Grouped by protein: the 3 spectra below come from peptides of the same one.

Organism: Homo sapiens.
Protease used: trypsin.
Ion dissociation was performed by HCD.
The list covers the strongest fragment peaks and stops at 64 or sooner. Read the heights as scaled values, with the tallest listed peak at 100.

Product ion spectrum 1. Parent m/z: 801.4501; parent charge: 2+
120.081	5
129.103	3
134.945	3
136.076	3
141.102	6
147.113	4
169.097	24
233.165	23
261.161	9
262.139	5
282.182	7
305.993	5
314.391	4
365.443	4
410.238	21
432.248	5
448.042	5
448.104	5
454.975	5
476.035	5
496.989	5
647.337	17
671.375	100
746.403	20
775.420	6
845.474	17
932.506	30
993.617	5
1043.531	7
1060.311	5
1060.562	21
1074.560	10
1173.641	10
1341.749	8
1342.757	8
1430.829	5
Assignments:
  147.113 y(1)
  262.139 y(2)
  432.248 y(4)
  647.337 y(6)
  746.403 y(7)
  845.474 y(8)
  932.506 y(9)
  1060.562 y(10)
  1173.641 y(11)
  1341.749 y(13)
  671.375 y(13)^2+
  261.161 b(2)
  129.103 y(1)-H2O
  1043.531 y(10)-NH3
  233.165 a(2)
  141.102 internal-PA-CO
  169.097 internal-PA
  282.182 internal-PAL
  410.238 internal-PALQ
  120.081 immonium F
  1342.757 y(13) isotope
Matches:
1) LFPALQSVVSQAVDK (99%)

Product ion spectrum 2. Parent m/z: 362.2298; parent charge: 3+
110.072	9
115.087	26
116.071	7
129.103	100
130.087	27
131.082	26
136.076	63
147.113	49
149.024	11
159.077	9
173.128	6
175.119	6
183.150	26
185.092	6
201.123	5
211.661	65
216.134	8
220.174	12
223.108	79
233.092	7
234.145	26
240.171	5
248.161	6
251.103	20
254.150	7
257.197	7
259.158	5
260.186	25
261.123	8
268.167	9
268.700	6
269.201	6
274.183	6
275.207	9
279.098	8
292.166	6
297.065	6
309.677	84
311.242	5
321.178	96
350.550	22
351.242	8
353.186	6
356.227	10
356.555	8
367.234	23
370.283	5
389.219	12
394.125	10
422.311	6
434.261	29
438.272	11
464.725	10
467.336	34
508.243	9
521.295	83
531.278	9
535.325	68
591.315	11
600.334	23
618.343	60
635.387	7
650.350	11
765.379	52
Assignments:
  147.113 y(1)
  234.145 y(2)
  321.178 y(3)
  434.261 y(4)
  521.295 y(5)
  618.343 y(6)
  309.677 y(6)^2+
  257.197 b(2)
  129.103 b(2)^2+
  467.336 b(4)
  130.087 y(1)-NH3
  216.134 y(2)-H2O
  600.334 y(6)-H2O
  240.171 b(2)-NH3
  274.183 b(5)-NH3^2+
  356.227 precursor-H2O^3+
  356.555 precursor-NH3^3+
  173.128 internal-SI-CO
  185.092 internal-PS
  201.123 internal-SI
Matches:
1) KKPLPSISSK (99%)

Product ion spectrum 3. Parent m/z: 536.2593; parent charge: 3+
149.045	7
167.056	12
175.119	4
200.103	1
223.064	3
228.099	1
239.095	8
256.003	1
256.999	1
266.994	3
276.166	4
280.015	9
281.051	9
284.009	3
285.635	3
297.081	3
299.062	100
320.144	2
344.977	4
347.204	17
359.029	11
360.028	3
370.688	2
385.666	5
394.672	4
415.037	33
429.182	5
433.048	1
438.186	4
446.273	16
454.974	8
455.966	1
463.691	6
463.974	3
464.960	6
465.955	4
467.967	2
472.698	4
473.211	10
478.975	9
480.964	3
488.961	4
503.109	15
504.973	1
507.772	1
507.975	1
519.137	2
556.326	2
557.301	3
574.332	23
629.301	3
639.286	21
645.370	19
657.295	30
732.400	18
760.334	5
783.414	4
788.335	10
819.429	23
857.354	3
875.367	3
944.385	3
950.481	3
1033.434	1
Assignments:
  175.119 y(1)
  276.166 y(2)
  347.204 y(3)
  446.273 y(4)
  574.332 y(5)
  645.370 y(6)
  732.400 y(7)
  819.429 y(8)
  950.481 y(9)
  473.211 b(5)
  285.635 b(6)^2+
  657.295 b(7)
  788.335 b(8)
  394.672 b(8)^2+
  875.367 b(9)
  438.186 b(9)^2+
  1033.434 b(11)
  556.326 y(5)-H2O
  557.301 y(5)-NH3
  639.286 b(7)-H2O
  320.144 b(7)-H2O^2+
  385.666 b(8)-H2O^2+
  857.354 b(9)-H2O
  429.182 b(9)-H2O^2+
  944.385 b(10)-H2O
  472.698 b(10)-H2O^2+
  629.301 a(7)
  200.103 internal-AQ
Matches:
1) DRGGSPSMSSAQVATR (99%)

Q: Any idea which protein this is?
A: Coiled-coil domain-containing protein 116 (CCDC116, Q8IYX3).

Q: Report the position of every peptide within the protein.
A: LFPALQSVVSQAVDK (309-323), DRGGSPSMSSAQVATR (382-397), KKPLPSISSK (412-421).

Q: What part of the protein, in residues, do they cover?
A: They cover 41 of 613 residues (7%).